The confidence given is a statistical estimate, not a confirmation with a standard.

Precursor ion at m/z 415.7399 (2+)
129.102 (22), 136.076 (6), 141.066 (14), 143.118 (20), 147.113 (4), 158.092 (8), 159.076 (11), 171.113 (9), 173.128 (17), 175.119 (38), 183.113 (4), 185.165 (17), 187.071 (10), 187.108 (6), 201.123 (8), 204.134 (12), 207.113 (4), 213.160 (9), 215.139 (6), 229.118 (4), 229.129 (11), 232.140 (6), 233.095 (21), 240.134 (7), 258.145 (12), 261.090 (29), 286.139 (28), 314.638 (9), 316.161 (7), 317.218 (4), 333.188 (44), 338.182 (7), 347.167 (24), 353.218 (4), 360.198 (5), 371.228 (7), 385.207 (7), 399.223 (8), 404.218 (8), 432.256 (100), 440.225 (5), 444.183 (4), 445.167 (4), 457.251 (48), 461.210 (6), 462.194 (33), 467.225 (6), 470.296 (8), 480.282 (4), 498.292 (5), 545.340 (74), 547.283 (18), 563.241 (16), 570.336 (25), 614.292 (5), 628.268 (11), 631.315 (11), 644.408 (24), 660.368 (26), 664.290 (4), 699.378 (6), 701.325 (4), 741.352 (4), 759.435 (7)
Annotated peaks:
ion	m/z
y1-NH3	158.092
a2	159.076
y1	175.119
VL-CO internal	185.165
b2	187.071
VL internal	213.160
a3	258.145
b3	286.139
y3-NH3	316.161
y3	333.188
a4	371.228
b4	399.223
y4	432.256
a5	470.296
b5-H2O	480.282
b5	498.292
y5	545.340
y6	644.408
y7	759.435
Top candidate: ADVLVGTR [99%]
Mods: none; Chemical formula: C35H63N11O12; Calculated monoisotopic mass: 829.4658 Da; Error: -0.6 ppm; Share of listed intensity explained: 45%; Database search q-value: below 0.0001; Measured neutral mass: 829.465 Da; Order not fixed by the main ion series: G6-T7

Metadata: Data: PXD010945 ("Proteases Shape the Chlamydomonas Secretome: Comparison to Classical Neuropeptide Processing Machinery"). Sample species: Chlamydomonas reinhardtii. Recorded for this sample: material: soluble secretome of mating gametes; extract: SDS-PAGE gel slice, tryptic digest. The protease used was trypsin. Instrument = Orbitrap Fusion.